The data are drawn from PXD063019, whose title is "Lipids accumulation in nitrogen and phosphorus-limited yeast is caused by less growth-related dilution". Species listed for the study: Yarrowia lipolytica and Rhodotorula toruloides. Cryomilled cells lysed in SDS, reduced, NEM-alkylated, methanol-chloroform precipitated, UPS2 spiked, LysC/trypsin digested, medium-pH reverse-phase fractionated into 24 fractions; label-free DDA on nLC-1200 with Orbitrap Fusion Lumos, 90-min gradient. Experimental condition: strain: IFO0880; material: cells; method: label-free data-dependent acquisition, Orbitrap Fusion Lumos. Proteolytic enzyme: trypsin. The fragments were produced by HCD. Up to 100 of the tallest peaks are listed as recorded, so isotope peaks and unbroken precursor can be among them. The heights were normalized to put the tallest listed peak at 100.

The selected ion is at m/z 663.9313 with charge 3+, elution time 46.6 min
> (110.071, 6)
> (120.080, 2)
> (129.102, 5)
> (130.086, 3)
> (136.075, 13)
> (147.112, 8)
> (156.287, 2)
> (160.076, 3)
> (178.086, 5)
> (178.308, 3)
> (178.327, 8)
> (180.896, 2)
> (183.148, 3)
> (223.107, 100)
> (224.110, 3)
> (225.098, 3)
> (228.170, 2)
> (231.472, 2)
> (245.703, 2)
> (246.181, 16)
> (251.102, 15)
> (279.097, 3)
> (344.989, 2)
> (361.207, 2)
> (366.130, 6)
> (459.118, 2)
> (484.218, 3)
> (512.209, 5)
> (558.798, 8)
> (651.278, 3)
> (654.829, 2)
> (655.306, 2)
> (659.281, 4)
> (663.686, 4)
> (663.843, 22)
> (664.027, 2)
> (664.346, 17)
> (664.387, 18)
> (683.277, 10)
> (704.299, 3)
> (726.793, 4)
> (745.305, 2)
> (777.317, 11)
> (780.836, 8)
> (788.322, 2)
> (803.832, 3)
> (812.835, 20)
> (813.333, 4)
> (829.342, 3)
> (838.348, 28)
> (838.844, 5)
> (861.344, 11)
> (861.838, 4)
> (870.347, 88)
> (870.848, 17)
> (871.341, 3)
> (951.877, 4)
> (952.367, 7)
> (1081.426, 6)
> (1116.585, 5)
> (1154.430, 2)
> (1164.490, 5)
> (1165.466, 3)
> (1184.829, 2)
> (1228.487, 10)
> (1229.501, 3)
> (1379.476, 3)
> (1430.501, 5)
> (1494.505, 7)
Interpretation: SYDATSHFETM[Oxidation]C[Nethylmaleimide]DDVK
P(correct): 99%
PTMs: oxidation on M11 and N-ethylmaleimide on C12
Chemical formula: C83H120N20O33S2
Calculated monoisotopic mass: 1988.7768 Da
Mass error: -2.4 ppm
Matched intensity: 74%
Cleavages seen: 13 of 15
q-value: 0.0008
Observed mass: 1988.772 Da
What each peak is: immonium H 110.071, immonium F 120.080, y1-H2O+ 129.102, y1-NH3+ 130.086, immonium Y 136.075, y1+ 147.112, a2+ 223.107, a2+ isotope 224.110, int SH 225.098, y2-H2O+ 228.170, y2+ 246.181, b2+ 251.102, int YD 279.097, y3+ 361.207, b3+ 366.130, int C[Nethylmaleimide]DD 459.118, y10-CH4SO++ 651.278, y10++ 683.277, y5+ 704.299, y11++ 726.793, y12++ 777.317, y13-CH4SO++ 780.836, y13-H2O++ 803.832, y13++ 812.835, y13++ isotope 813.333, y14-CH4SO++ 838.348, y14-CH4SO++ isotope 838.844, y14-H2O++ 861.344, y14-H2O++ isotope 861.838, y14++ 870.347, y14++ isotope 870.848, y15++ 951.877, y7+ 952.367, y8+ 1081.426, y9-CH4SO+ 1164.490, y9+ 1228.487, y9+ isotope 1229.501